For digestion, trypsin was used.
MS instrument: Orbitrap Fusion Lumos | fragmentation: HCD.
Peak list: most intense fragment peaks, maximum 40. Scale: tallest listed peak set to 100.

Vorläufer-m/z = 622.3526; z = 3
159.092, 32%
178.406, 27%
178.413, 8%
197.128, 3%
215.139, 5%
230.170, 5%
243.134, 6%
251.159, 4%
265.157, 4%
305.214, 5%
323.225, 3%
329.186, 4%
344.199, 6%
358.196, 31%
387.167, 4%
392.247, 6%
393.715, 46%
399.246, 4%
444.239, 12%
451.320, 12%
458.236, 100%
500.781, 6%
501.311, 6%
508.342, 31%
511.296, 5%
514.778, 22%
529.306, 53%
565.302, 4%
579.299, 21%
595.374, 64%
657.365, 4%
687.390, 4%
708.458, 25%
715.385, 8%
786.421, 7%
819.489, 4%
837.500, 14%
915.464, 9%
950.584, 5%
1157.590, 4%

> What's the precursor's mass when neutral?
Neutral mass = 3 × (m/z − 1.00728) = 1864.036 Da.

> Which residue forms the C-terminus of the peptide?
Residue: lysine (K).

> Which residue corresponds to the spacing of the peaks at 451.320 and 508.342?
The peaks are 57.022 apart, matching glycine (G) with residue mass 57.021.

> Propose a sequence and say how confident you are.
[TMTpro]-SHWAELEISGK[TMTpro] [99%]

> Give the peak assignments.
{"458.236": "b5²⁺", "595.374": "y3", "529.306": "b2", "393.715": "b4²⁺", "159.092": "imm(W)", "508.342": "y2", "358.196": "b3²⁺", "708.458": "y4", "514.778": "b6²⁺", "579.299": "b7²⁺", "837.500": "y5", "451.320": "y1", "915.464": "b5", "715.385": "b3", "786.421": "b4", "243.134": "int. EL", "392.247": "b1", "501.311": "a2", "215.139": "int. EL-CO", "305.214": "tag ion", "511.296": "b2-H2O", "950.584": "y6", "687.390": "a3", "265.157": "b2²⁺", "819.489": "y5-H2O", "1157.590": "b7", "387.167": "int. WAE"}